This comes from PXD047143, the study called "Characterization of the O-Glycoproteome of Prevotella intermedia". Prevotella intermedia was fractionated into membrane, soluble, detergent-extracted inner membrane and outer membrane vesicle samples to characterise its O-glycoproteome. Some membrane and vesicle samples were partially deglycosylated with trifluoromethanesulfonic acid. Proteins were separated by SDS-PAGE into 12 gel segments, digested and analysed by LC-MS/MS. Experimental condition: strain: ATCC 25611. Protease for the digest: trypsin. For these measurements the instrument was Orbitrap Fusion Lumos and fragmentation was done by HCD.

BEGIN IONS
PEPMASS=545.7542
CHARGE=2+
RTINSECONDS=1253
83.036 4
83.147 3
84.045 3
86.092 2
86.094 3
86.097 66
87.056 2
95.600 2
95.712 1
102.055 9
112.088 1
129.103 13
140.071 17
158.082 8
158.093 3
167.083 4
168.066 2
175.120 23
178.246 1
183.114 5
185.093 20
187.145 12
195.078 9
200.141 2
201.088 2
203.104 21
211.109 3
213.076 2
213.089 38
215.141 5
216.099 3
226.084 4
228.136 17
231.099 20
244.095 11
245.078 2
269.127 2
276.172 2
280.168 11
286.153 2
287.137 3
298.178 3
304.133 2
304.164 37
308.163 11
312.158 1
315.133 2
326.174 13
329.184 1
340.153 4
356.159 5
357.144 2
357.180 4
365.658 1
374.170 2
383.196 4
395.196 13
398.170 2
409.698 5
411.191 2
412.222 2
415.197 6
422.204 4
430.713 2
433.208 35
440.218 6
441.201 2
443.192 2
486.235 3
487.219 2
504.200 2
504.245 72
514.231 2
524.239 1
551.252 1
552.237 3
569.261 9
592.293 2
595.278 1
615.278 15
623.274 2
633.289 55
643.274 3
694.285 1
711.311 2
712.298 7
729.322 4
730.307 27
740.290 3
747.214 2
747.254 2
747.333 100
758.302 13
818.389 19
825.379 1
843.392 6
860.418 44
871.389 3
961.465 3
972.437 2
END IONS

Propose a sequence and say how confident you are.
1) ETLNEAEER 0.99

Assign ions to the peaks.
84.045,Imm-E-H2O
86.097,Imm-L/I
87.056,Imm-N
102.055,a1
112.088,Imm-R-NH3
158.093,y1-NH3
175.120,y1
187.145,TL-CO internal
200.141,LN-CO internal
201.088,EA internal
203.104,a2
213.089,b2-H2O
215.141,TL internal
216.099,NE-CO internal
226.084,NE-H2O internal
228.136,LN internal
231.099,b2
244.095,NE internal
286.153,y2-H2O
287.137,y2-NH3
304.164,y2
315.133,NEA internal
326.174,b3-H2O
329.184,TLN internal
357.180,LNE internal
365.658,y6-NH3(2+)
374.170,y6(2+)
415.197,y3-H2O
430.713,y7(2+)
433.208,y3
440.218,b4-H2O
441.201,b4-NH3
486.235,y4-H2O
487.219,y4-NH3
504.245,y4
569.261,b5-H2O
615.278,y5-H2O
633.289,y5
729.322,y6-H2O
730.307,y6-NH3
747.333,y6
843.392,y7-NH3
860.418,y7
961.465,y8

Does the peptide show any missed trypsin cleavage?
No missed sites.

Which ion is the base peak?
At m/z 747.333 the ion is y6, which denotes the last 6 residues (NEAEER), charge 1+.

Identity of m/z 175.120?
m/z 175.120 = y1; the last residue (R), charge 1+.

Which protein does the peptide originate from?
Ribosome-recycling factor (frr, A0A0H5B560), residues 6 to 14.